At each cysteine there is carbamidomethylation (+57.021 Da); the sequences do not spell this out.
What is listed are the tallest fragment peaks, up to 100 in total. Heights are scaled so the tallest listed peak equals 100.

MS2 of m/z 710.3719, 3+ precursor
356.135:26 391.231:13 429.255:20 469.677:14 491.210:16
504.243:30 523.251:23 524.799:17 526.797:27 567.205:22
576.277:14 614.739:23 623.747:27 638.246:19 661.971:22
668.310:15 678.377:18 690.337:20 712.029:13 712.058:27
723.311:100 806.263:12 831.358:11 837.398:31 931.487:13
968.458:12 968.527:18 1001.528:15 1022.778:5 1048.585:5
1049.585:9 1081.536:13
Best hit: ALGREDPPVLIMLGDYVDR
Match confidence: 60%
Other contenders: none in contention
Peaks accounted for:
  524.80 b10++
  837.40 y7
  968.46 y8
  1048.59 b10
  1081.54 y9

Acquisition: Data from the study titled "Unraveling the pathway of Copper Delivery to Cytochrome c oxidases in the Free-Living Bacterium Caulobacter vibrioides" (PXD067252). The sample under study is from Caulobacter vibrioides NA1000. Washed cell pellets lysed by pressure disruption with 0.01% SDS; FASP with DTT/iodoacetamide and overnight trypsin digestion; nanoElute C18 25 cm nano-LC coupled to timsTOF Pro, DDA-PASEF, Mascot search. Sample details: strain: NA1000; material: whole cells. Enzymatic digestion was performed using trypsin. The mass spectrometer used for acquisition was timsTOF Pro.